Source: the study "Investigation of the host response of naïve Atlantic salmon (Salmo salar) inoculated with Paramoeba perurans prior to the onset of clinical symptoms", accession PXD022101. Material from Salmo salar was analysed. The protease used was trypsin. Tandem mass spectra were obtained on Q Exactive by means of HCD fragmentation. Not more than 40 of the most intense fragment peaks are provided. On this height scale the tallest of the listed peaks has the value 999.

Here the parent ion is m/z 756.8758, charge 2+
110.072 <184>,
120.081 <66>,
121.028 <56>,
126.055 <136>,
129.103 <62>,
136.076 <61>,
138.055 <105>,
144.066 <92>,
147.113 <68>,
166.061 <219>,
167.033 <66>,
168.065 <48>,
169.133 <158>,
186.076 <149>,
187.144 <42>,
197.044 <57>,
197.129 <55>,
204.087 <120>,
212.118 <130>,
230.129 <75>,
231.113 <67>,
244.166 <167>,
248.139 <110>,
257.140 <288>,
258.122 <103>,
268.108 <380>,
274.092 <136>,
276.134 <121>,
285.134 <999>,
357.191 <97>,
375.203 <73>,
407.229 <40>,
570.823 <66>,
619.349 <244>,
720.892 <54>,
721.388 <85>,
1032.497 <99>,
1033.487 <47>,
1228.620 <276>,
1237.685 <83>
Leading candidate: FHPVSGEVN[-17.0265]GVYPK
Estimated confidence: 0.35
Could also be: none
Interpreted peaks:
110.072	immonium H
120.081	immonium F
129.103	y1-H2O
136.076	immonium Y
147.113	y1
169.133	int(PV-CO)
197.129	int(PV)
244.166	y2
257.140	a2
285.134	b2
407.229	y3
1032.497	y10
1228.620	y12